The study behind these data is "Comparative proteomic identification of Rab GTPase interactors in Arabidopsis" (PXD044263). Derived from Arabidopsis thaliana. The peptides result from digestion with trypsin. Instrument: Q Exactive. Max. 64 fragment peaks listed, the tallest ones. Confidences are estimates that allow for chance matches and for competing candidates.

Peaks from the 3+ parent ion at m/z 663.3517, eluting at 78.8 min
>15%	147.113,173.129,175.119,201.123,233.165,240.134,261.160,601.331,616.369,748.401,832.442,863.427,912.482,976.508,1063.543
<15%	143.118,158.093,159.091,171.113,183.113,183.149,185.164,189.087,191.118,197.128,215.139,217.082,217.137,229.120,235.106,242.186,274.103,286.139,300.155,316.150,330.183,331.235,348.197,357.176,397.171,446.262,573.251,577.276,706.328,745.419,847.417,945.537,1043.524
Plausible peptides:
1) IKQEQGLDMISEGLDALK: 99%
PTMs: none
Monoisotopic mass: 1987.0296 Da
Precursor error: +1.8 ppm
Source protein: Syntaxin-71 (SYP71, Q9SF29)
Position in protein: 176-193
Precursor neutral mass: 1987.033 Da
Order not fixed by the main ion series: I1-K2, Q3-D8, G13-L14, A16-L17
Peaks accounted for:
147.113: y1 +K
331.235: y3 +AL
446.262: y4 +D
616.369: y6 +GL
745.419: y7 +E
832.442: y8 +S
945.537: y9 +I
242.186: b2 +IK
912.482: b8
1043.524: b9 +M
274.103: internal SEG
286.139: internal GLD
300.155: internal EGL
357.176: internal GLDA
Further peaks fit a co-eluting peptide: FLSLDFPVTER (2+), giving y1 175.119, b2 261.160, y5 601.331, y6 748.401, y7 863.427, y8 976.508, y9 1063.543